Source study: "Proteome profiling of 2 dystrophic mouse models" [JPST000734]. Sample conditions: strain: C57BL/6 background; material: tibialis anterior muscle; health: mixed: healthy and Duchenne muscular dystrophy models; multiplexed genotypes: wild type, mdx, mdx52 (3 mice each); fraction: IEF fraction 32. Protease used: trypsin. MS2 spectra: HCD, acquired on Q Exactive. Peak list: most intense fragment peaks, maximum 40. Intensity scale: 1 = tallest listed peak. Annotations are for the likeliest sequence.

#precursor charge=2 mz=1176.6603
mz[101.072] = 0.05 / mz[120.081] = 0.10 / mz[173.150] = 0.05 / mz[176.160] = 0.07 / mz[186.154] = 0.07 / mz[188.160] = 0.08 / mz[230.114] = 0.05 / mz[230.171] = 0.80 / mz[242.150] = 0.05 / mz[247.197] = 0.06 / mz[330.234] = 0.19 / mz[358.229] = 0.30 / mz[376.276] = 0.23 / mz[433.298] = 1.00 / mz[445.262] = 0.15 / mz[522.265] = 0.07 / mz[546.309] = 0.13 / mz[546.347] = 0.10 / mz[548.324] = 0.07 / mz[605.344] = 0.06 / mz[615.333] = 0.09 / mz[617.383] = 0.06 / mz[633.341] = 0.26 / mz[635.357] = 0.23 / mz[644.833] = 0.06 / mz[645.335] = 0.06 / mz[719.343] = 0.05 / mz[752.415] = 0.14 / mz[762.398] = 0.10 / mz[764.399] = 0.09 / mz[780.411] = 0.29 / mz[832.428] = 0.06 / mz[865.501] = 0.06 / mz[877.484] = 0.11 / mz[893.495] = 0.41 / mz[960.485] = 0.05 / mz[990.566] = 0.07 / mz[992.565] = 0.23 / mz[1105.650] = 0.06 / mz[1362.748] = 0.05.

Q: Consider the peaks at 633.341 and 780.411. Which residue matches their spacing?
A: A residue mass of 147.068, that of phenylalanine (F), matches the observed gap of 147.070.

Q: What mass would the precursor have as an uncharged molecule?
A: (m/z − 1.00728) × 2 = 2351.306 Da.

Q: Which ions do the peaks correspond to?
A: 376.276 [y1]; 433.298 [y2]; 548.324 [y3]; 635.357 [y4]; 764.399 [y5]; 877.484 [y6]; 990.566 [y7]; 358.229 [b1]; 445.262 [b2]; 546.309 [b3]; 633.341 [b4]; 780.411 [b5]; 893.495 [b6]; 992.565 [b7]; 1105.650 [b8]; 1362.748 [b10]; 615.333 [b4-H2O]; 762.398 [b5-H2O]; 330.234 [a1]; 605.344 [a4]; 752.415 [a5]; 865.501 [a6]; 242.150 [internal LQ]; 101.072 [imm Q]; 120.081 [imm F]; 230.171 [intact tag]

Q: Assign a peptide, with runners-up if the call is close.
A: [+229.1629]-QSTSFLVLQEILESDGK[+229.1629] (0.99)

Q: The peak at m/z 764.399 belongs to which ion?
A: The peak at m/z 764.399 comes from y5, that is, the last 5 residues (ESDGK), charge 1+.

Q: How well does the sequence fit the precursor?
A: The error is +3.0 ppm relative to the theoretical m/z of 1176.6568.

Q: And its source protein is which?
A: PDZ and LIM domain protein 1 (Pdlim1, O70400), residues 210 to 226.

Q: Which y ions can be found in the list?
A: y1, y2, y3, y4, y5, y6 and y7.